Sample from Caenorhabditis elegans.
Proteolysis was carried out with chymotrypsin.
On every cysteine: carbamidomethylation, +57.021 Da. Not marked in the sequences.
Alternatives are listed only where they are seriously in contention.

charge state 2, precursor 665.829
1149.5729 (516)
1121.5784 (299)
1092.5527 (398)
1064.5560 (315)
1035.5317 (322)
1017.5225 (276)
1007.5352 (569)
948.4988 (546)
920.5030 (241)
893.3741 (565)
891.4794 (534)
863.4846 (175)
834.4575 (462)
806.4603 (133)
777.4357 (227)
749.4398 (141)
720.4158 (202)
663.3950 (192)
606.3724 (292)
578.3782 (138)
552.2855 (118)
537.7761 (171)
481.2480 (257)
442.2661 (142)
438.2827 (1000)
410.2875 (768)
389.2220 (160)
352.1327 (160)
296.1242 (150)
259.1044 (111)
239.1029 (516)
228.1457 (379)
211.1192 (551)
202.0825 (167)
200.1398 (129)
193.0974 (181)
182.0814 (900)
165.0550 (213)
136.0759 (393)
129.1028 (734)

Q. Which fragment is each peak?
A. immonium Y 136.0759, y1 182.0814, internal GGS 202.0825, b2-NH3 211.1192, b2 228.1457, y2 239.1029, internal GGGS 259.1044, y3 296.1242, b9^2 389.2220, a4 410.2875, b4 438.2827, b14-H2O^2 537.7761, a6 578.3782, b6 606.3724, b7 663.3950, b8 720.4158, a9 749.4398, b9 777.4357, a10 806.4603, b10 834.4575, a11 863.4846, b11 891.4794, y12 893.3741, a12 920.5030, b12 948.4988, a13 1007.5352, b13-H2O 1017.5225, b13 1035.5317, a14 1064.5560, b14 1092.5527, a15 1121.5784, b15 1149.5729

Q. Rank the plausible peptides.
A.
#1 ARPIPAGGGGGGSGGY (0.99)

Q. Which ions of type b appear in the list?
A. b2, b4, b6, b7, b8, b9, b10, b11, b12, b13, b14 and b15.

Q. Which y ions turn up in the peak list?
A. y1, y2, y3 and y12.

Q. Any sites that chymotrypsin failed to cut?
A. No.

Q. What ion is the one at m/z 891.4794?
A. Peak at m/z 891.4794, assigned b11: the first 11 residues (ARPIPAGGGGG), charge 1+.